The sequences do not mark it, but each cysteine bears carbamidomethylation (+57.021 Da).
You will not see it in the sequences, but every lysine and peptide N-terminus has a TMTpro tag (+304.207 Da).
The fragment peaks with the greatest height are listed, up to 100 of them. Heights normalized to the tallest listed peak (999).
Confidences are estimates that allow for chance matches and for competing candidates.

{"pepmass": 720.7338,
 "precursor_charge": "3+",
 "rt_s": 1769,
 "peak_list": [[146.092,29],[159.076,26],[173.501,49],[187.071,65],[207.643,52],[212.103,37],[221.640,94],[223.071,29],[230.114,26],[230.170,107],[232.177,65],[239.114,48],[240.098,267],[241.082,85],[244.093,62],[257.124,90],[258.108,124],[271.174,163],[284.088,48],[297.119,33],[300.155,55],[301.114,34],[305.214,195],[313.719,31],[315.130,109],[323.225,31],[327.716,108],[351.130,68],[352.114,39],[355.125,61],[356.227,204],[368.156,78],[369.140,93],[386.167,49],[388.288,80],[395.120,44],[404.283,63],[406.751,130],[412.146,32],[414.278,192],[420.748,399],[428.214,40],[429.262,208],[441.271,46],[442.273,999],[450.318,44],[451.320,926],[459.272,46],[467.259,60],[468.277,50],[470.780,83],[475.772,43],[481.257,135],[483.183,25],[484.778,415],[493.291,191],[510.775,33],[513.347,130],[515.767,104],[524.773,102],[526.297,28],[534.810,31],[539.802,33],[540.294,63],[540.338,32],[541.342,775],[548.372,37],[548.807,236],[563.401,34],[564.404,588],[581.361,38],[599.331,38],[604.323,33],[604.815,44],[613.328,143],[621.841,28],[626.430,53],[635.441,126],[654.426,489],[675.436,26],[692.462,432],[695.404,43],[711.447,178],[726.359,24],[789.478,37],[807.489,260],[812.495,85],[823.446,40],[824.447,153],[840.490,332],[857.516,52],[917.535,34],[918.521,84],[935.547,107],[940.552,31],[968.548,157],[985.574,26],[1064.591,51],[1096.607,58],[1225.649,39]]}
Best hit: HVLGEQQEQDGALK
Confidence: confident
Also possible: nothing close
Modifications: only the fixed ones
Chemical formula: C81[13C]14H156N22[15N]4O30
Calculated monoisotopic mass: 2159.1832 Da
Precursor error: -1.7 ppm
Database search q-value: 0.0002
Protein: Alpha hemoglobin stabilizing protein (Ahsp, F7F635)
Organism: Rattus norvegicus
Measured neutral mass: 2159.180 Da
Residues the ladder does not order: none
Annotated peaks:
- GE-CO internal, 159.076
- GE internal, 187.071
- b1 2+, 221.640
- EQ-CO internal, 230.114
- EQ-H2O internal, 240.098
- QD internal, 244.093
- QQ internal, 257.124
- EQ internal, 258.108
- b2 2+, 271.174
- GEQ-H2O internal, 297.119
- LGE internal, 300.155
- QDG internal, 301.114
- whole tag, 305.214
- GEQ internal, 315.130
- b3 2+, 327.716
- b4 2+, 356.227
- EQQ-H2O internal, 368.156
- EQQ internal, 386.167
- a1, 414.278
- b5 2+, 420.748
- LGEQ internal, 428.214
- b1, 442.273
- y1, 451.320
- y6-H2O 2+, 459.272
- y6 2+, 468.277
- b6-H2O 2+, 475.772
- b6 2+, 484.778
- a2, 513.347
- b7-H2O 2+, 539.802
- b7-NH3 2+, 540.294
- b2, 541.342
- b7 2+, 548.807
- y2, 564.404
- b8-H2O 2+, 604.323
- b8-NH3 2+, 604.815
- b8 2+, 613.328
- a3, 626.430
- y3, 635.441
- b3, 654.426
- y4-NH3, 675.436
- y4, 692.462
- b4, 711.447
- b10-NH3 2+, 726.359
- y5-H2O, 789.478
- y5, 807.489
- a5, 812.495
- b5, 840.490
- y6-H2O, 917.535
- y6-NH3, 918.521
- y6, 935.547
- a6, 940.552
- b6, 968.548
- y7, 1064.591
- b7, 1096.607
- b8, 1225.649

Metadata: The material is from Rattus norvegicus. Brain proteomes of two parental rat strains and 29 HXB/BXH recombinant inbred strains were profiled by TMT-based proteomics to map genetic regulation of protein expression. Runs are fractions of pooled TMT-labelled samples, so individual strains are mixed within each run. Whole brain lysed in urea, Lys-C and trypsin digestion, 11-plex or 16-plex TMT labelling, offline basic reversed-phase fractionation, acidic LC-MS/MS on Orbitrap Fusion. The sample: material: whole brain. Digestion protease: trypsin. Fragment spectra were generated by HCD and measured on Orbitrap Fusion.